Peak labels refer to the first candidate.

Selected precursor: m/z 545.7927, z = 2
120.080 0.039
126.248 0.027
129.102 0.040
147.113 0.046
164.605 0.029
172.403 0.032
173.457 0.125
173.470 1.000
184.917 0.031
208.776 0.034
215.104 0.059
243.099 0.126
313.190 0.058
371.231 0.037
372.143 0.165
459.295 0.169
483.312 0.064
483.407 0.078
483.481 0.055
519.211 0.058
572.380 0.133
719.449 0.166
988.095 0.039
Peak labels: y1 +K 147.113, y4 +AQL 459.295, y5 +L 572.380, y6 +F 719.449, b2 +[Formyl]-DV 243.099, b3 +E 372.143, b4 +F 519.211, y1-H2O 129.102, y3-NH3 371.231, a2 215.104, LAQ internal 313.190, imm(F) 120.080
Candidate: [Formyl]-DVEFLAQLK (prob. 0.90)
Mods: formylation on the N-terminus
Theoretical neutral mass: 1089.5706 Da
Precursor error: +0.2 ppm
Share of listed intensity explained: 42%
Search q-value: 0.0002
Neutral mass: 1089.571 Da

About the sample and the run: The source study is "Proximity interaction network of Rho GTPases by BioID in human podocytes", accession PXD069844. Sample origin: Homo sapiens. The sample: material: immortalized podocytes, streptavidin pulldown; treatment: BioID bait Cdc42; genotype: wild type. The proteins were cleaved with trypsin. MS used: Orbitrap Fusion.